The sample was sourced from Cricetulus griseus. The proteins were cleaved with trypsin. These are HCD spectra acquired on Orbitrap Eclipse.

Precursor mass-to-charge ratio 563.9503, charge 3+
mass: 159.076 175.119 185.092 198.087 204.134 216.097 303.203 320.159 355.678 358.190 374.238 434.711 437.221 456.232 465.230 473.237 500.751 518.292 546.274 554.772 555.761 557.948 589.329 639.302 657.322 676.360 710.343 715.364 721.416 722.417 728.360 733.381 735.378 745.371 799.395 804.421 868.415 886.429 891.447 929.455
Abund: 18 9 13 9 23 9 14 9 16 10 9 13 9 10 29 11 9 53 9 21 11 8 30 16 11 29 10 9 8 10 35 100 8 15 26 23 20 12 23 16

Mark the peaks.
y2+ at 204.134 | y3+ at 303.203 | y4+ at 374.238 | y6+ at 518.292 | y7+ at 589.329 | y8+ at 676.360 | y9+ at 733.381 | y10+ at 804.421 | y11+ at 891.447 | b5+ at 473.237 | b7+ at 657.322 | b8+ at 728.360 | b9+ at 799.395 | b10+ at 886.429 | y9-H2O+ at 715.364 | y9-H2O++ at 358.190 | y11-H2O++ at 437.221 | b7-H2O+ at 639.302 | b7-H2O++ at 320.159 | b8-H2O+ at 710.343 | b8-H2O++ at 355.678 | b10-H2O+ at 868.415 | b10-H2O++ at 434.711 | precursor-H2O+++ at 557.948 | internal-GT at 159.076 | internal-PS at 185.092 | internal-GTG-H2O at 198.087 | internal-GTG at 216.097

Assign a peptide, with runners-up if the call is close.
#1 KEGTGPSAASAGSAGSAVGK: 99%

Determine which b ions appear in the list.
b5, b7, b8, b9 and b10.

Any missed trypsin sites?
missed=1; after K1.

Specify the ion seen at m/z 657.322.
The peak at m/z 657.322 belongs to b7+, i.e. the first 7 residues (KEGTGPS), charge 1+.